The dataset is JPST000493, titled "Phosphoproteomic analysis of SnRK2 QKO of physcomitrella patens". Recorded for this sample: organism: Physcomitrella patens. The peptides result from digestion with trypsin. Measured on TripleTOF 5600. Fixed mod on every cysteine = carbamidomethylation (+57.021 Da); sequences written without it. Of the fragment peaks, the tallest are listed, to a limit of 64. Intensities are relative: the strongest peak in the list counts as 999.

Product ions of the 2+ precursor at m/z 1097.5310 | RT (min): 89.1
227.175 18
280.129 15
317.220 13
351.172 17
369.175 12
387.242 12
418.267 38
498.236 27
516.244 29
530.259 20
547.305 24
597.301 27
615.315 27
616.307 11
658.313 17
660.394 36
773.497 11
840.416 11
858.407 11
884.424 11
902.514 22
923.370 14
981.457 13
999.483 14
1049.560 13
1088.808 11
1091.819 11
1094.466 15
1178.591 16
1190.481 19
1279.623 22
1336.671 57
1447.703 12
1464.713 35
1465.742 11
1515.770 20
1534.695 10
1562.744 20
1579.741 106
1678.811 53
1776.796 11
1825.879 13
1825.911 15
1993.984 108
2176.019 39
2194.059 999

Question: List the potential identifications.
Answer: EAPAFVDQGTEM(ox)EILETGIK
P(correct): 0.99

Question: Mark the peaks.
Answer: 280.13 [b3-H2O]; 317.22 [y3]; 351.17 [b4-H2O]; 369.18 [b4]; 418.27 [y4]; 498.24 [b5-H2O]; 516.24 [b5]; 530.26 [internal PAFVD]; 547.31 [y5]; 597.30 [b6-H2O]; 615.32 [b6]; 658.31 [internal PAFVDQ]; 660.39 [y6]; 858.41 [b8]; 902.51 [y8]; 1049.56 [y9]; 1178.59 [y10]; 1279.62 [y11]; 1336.67 [y12]; 1447.70 [y13-NH3]; 1464.71 [y13]; 1534.70 [b14]; 1562.74 [y14-NH3]; 1579.74 [y14]; 1678.81 [y15]; 1776.80 [b16]; 1825.88 [y16]; 1993.98 [y18]; 2194.06 [parent]

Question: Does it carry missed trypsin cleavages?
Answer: No missed sites.

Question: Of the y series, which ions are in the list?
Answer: y3, y4, y5, y6, y8, y9, y10, y11, y12, y13, y14, y15, y16 and y18.

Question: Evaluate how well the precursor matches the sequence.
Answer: The error is -1.7 ppm relative to the theoretical m/z of 1097.5328.

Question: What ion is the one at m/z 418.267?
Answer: The peak at m/z 418.267 belongs to y4, i.e. the last 4 residues (TGIK), charge 1+.